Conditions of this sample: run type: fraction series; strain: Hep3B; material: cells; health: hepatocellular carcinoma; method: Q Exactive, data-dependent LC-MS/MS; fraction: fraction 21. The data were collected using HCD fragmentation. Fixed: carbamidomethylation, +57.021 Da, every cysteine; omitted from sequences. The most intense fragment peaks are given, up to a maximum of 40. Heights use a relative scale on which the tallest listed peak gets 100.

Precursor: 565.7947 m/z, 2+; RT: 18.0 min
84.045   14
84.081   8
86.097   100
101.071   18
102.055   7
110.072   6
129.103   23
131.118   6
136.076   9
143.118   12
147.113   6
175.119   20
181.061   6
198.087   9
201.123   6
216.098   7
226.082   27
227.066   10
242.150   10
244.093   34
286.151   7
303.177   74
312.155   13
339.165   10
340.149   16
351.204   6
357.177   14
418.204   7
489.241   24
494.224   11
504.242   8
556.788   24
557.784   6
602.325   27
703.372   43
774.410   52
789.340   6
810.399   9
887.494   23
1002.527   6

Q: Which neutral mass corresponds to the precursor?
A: Take the m/z, subtract 1.00728, multiply what remains by 2, and you get 1129.575 Da.

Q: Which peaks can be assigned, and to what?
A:
mz,ion
84.05,imm. Q-NH3
86.10,imm. L/I
101.07,a1
175.12,y1
216.10,a2
226.08,b2-H2O
227.07,b2-NH3
244.09,b2
286.15,y2-NH3
303.18,y2
339.17,b3-H2O
340.15,b3-NH3
357.18,b3
418.20,y3
489.24,y4
556.79,p-H2O++
602.33,y5
703.37,y6
774.41,y7
810.40,b8-H2O
887.49,y8
1002.53,y9

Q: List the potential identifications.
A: QDIATLADQR
Estimated confidence: 99%

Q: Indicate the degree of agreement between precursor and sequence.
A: The error is +1.9 ppm, given a calculated m/z of 565.7937.

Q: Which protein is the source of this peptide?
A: Importin-7 (IPO7, O95373), residues 993 to 1002.

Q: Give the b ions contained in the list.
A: b2 and b3.